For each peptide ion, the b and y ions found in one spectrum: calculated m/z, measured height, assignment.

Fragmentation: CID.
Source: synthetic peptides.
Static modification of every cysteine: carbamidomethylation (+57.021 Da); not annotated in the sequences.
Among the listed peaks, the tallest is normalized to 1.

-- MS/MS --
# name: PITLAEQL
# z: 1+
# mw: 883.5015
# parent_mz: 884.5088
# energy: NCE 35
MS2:
312.192 0.060 = b3
389.203 0.010 = y3
425.276 0.140 = b4
460.240 0.020 = y4
496.313 0.260 = b5
573.324 0.070 = y5
625.356 0.610 = b6
674.372 0.170 = y6
753.414 1.000 = b7
787.456 0.010 = y7

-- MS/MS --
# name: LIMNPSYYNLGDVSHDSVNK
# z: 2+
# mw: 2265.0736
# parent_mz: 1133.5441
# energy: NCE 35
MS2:
360.224 0.020 = y3
447.256 0.170 = y4
472.259 0.070 = b4
562.283 0.150 = y5
569.312 0.040 = b5
656.344 0.040 = b6
699.342 0.160 = y6
724.344 0.060 = y13 2+
786.374 0.430 = y7
805.876 0.030 = y14 2+
819.407 0.110 = b7
849.392 0.100 = y15 2+
852.906 0.080 = b15 2+
885.442 0.650 = y8
897.918 1.000 = y16 2+
910.420 0.100 = b16 2+
953.936 0.020 = b17 2+
954.940 0.690 = y17 2+
982.470 0.150 = b8
1000.469 0.190 = y9
1003.470 0.110 = b18 2+
1020.460 0.690 = y18 2+
1057.491 0.950 = y10
1060.491 0.160 = b19 2+
1096.513 0.180 = b9
1170.575 0.300 = y11
1209.597 0.200 = b10
1266.619 0.110 = b11
1284.618 0.550 = y12
1381.646 0.190 = b12
1447.681 0.790 = y13
1480.714 0.180 = b13
1567.746 0.040 = b14
1610.745 0.190 = y14
1697.777 0.120 = y15
1704.805 0.080 = b15
1794.829 0.720 = y16
1819.832 0.210 = b16
1906.864 0.050 = b17
1908.872 0.070 = y17

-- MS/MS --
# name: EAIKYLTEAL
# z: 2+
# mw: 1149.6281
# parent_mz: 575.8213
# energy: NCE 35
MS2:
201.087 0.091 = b2
203.139 0.227 = y2
314.171 0.136 = b3
332.182 0.136 = y3
410.234 0.091 = b7 2+
433.229 0.409 = y4
442.266 0.091 = b4
474.755 0.909 = b8 2+
475.781 0.091 = y8 2+
510.274 1.000 = b9 2+
511.300 0.136 = y9 2+
605.329 0.091 = b5
709.377 0.182 = y6
718.413 0.273 = b6
819.461 0.136 = b7
837.472 0.136 = y7
948.504 0.273 = b8
950.556 0.045 = y8
1019.541 0.409 = b9